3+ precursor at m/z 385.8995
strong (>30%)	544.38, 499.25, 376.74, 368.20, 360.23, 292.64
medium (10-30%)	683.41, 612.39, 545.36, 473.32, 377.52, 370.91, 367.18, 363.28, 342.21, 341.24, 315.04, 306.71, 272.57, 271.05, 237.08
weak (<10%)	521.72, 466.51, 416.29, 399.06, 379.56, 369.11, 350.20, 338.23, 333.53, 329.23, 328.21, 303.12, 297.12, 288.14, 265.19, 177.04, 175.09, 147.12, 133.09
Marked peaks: 147.12 y1+; 237.08 y5++; 272.57 y6++; 303.12 y3+; 306.71 b5++; 329.23 y7++; 342.21 b6++ or y4-H2O+; 360.23 y4+; 368.20 b3-H2O+; 473.32 y5+; 499.25 b4+; 544.38 y6+; 545.36 y6+ isotope; 612.39 b5+; 683.41 b6+
Call: [Carbamidomethyl]-GDRLIAIGGVK
How sure: moderate, 70%
Other contenders: GD[Carbamidomethyl]RLIAIGGVK, very weak, 10%

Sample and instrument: The sample material stems from Mus musculus. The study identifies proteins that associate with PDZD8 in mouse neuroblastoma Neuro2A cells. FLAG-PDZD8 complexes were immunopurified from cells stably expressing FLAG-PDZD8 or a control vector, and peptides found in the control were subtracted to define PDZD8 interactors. The sample: strain: Neuro2A; material: cells; extract: FLAG immunoprecipitate. The digesting enzyme was trypsin. Instrument = LTQ Orbitrap. The fragment scans are low resolution (about ±0.5 m/z).